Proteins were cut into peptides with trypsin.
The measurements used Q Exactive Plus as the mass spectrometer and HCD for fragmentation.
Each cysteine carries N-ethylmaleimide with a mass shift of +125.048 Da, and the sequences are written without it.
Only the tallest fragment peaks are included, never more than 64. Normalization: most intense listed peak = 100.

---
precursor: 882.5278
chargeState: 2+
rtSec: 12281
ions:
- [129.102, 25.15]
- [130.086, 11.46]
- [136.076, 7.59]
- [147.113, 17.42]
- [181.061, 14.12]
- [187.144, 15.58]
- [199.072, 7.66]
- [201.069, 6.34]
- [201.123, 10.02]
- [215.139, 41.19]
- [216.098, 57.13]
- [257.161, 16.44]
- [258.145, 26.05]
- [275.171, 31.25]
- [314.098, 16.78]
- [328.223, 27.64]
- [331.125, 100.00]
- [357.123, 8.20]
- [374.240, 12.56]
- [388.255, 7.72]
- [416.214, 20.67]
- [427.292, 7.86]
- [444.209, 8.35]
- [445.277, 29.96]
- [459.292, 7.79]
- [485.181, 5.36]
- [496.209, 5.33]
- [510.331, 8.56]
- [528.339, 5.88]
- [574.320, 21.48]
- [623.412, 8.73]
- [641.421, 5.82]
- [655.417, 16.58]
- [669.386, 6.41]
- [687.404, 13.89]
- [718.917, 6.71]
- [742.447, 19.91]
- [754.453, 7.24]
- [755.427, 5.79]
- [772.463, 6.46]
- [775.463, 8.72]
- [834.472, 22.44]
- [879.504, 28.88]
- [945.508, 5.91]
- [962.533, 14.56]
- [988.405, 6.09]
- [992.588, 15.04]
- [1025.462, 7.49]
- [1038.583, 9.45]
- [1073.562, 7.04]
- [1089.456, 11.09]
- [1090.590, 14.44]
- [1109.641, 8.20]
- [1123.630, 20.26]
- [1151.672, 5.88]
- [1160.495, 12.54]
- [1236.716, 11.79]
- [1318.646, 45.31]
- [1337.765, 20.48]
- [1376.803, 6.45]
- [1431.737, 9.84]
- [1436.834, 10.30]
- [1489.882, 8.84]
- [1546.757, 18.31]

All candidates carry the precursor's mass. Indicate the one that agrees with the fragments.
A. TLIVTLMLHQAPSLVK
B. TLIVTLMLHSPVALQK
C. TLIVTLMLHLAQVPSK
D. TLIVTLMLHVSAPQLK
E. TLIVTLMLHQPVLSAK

(B)
The number of matched b and y ions is 17 for A, 24 for B, 17 for C, 19 for D and 17 for E.

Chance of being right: 99%
Labelled peaks: 129.102 [y1-H2O] | 130.086 [y1-NH3] | 147.113 [y1] | 187.144 [a2] | 201.123 [internal VT] | 215.139 [b2] | 257.161 [y2-H2O] | 258.145 [y2-NH3] | 275.171 [y2] | 328.223 [b3] | 388.255 [y3] | 427.292 [b4] | 459.292 [y4] | 510.331 [b5-H2O] | 528.339 [b5] | 623.412 [b6-H2O] | 641.421 [b6] | 655.417 [y6] | 669.386 [y12 2+] | 718.917 [y13 2+] | 742.447 [y7] | 754.453 [b7-H2O] | 772.463 [b7] | 775.463 [y14 2+] | 879.504 [y8] | 992.588 [y9] | 1109.641 [b10] | 1123.630 [y10] | 1236.716 [y11] | 1337.765 [y12] | 1376.803 [b13] | 1436.834 [y13] | 1489.882 [b14]
Further peaks fit a co-eluting peptide: SQDICQQFLEAVQK, charge 2, m/z 881.43; its peaks: 216.098 [b2] | 331.125 [b3] | 374.240 [y3] | 444.209 [b4] | 445.277 [y4] | 574.320 [y5] | 687.404 [y6] | 834.472 [y7] | 962.533 [y8] | 1090.590 [y9] | 1318.646 [y10] | 1431.737 [y11] | 1546.757 [y12]